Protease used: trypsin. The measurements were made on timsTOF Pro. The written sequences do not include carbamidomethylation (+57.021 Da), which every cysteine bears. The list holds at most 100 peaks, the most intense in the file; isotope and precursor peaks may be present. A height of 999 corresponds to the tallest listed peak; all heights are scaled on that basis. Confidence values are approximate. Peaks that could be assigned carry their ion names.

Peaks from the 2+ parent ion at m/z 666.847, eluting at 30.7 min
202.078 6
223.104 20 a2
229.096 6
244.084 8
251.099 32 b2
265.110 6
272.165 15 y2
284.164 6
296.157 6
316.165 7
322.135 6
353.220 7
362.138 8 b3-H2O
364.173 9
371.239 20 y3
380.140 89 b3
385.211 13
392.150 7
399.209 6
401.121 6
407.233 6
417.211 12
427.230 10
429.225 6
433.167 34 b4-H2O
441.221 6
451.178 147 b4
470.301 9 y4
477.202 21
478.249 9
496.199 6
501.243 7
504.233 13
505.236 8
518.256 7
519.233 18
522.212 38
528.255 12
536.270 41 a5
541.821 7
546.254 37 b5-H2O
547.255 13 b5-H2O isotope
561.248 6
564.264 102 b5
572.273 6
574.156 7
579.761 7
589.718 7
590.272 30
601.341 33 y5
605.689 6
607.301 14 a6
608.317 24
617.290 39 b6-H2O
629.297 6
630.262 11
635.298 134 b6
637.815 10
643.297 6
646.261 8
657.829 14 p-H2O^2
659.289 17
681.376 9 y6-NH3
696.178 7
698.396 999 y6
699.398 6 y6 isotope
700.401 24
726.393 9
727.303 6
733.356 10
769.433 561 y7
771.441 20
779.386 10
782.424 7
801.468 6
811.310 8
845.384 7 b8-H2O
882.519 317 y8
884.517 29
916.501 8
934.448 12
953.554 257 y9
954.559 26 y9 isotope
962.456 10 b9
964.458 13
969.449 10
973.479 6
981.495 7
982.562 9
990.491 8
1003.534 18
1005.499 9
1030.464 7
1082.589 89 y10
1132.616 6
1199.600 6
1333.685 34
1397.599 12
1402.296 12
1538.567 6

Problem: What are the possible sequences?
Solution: SYEALAPMVVPR - secure, 99%

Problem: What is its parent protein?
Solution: V-type proton ATPase subunit C (PDIGIT_LOCUS7317, A0A9W4UE56), residues 205 to 216.

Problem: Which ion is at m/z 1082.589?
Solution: m/z 1082.589 is y10: the last 10 residues (EALAPMVVPR), charge 1+.

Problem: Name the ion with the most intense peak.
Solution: The peak at m/z 698.396 comes from y6, that is, the last 6 residues (PMVVPR), charge 1+.

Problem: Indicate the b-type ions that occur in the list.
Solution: b2, b3, b4, b5, b6 and b9.